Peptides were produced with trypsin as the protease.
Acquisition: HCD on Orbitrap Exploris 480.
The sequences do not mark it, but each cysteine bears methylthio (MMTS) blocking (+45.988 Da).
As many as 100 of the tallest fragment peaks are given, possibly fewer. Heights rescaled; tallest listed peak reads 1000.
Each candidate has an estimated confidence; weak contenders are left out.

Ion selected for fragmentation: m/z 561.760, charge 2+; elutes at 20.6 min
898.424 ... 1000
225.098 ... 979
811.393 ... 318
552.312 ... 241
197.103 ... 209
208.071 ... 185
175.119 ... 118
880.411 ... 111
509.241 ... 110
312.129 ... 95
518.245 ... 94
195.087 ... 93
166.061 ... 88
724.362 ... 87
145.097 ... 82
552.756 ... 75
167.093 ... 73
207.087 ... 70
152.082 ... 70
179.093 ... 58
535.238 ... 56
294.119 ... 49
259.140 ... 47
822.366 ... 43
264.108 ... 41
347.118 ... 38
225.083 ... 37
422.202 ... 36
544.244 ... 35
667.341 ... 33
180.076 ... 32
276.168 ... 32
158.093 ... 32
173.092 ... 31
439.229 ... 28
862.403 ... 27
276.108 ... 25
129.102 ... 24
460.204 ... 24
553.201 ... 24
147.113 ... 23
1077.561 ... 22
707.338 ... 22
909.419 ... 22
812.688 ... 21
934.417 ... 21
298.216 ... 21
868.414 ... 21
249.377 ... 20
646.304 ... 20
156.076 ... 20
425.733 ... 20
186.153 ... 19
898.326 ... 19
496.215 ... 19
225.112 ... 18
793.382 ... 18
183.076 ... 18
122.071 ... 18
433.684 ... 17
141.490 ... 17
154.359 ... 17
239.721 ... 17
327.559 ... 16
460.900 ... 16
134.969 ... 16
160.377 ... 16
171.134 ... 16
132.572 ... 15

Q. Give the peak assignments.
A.
175.119  y1+ +R
276.168  y2+ +T
439.229  y3+ +Y
552.312  y4+ +I
667.341  y5+ +D
724.362  y6+ +G
811.393  y7+ +S
898.424  y8+ +S
518.245  y9++ +H
225.098  b2+ +SH
312.129  b3+ +S
158.093  y1-NH3+
259.140  y2-NH3+
422.202  y3-NH3+
707.338  y6-NH3+
793.382  y7-H2O+
880.411  y8-H2O+
509.241  y9-H2O++
207.087  b2-H2O+
294.119  b3-H2O+
553.201  b6-H2O+
197.103  a2+
552.756  parent-H2O++
347.118  internal SSGD

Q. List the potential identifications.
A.
1) SHSSGDIYTR (confidence 0.99)

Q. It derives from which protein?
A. Arf-GAP domain-containing protein (AXG93_411s1150, A0A176VFM5), residues 205 to 214.